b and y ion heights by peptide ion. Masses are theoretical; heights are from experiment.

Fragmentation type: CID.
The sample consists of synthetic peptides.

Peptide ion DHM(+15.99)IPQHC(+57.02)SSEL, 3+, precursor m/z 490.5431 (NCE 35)
253.093: 13 "b2",
257.110: 2 "b4++",
261.145: 6 "y2",
348.177: 5 "y3",
366.653: 15 "y6++",
435.209: 40 "y4",
438.195: 15 "b7++",
513.213: 4 "b4",
518.210: 3 "b8++",
561.726: 34 "b9++",
595.239: 4 "y5",
605.242: 93 "b10++",
609.268: 17 "y10++",
610.265: 9 "b5",
669.764: 999 "b11++",
732.298: 1 "y6",
738.324: 2 "b6",
860.357: 1 "y7",
875.383: 1 "b7",
957.409: 1 "y8",
1217.529: 1 "y10"

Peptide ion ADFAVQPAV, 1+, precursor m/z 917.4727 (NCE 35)
286.176: 42 "y3",
334.140: 63 "b3",
405.177: 141 "b4",
414.235: 186 "y4",
504.245: 409 "b5",
513.303: 43 "y5",
584.340: 18 "y6",
632.304: 999 "b6",
729.357: 41 "b7",
731.409: 47 "y7",
800.394: 239 "b8",
846.436: 3 "y8"

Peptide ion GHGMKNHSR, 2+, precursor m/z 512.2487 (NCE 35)
175.119: 172 "y1",
195.088: 999 "b2",
256.126: 41 "b5++",
257.130: 72 "y4++",
262.151: 33 "y2",
313.147: 9 "b6++",
321.178: 31 "y5++",
383.150: 45 "b4",
386.698: 39 "y6++",
399.210: 137 "y3",
415.208: 15 "y7++",
425.193: 144 "b8++",
625.287: 11 "b6",
641.348: 136 "y5",
762.346: 48 "b7",
772.388: 99 "y6",
849.378: 57 "b8"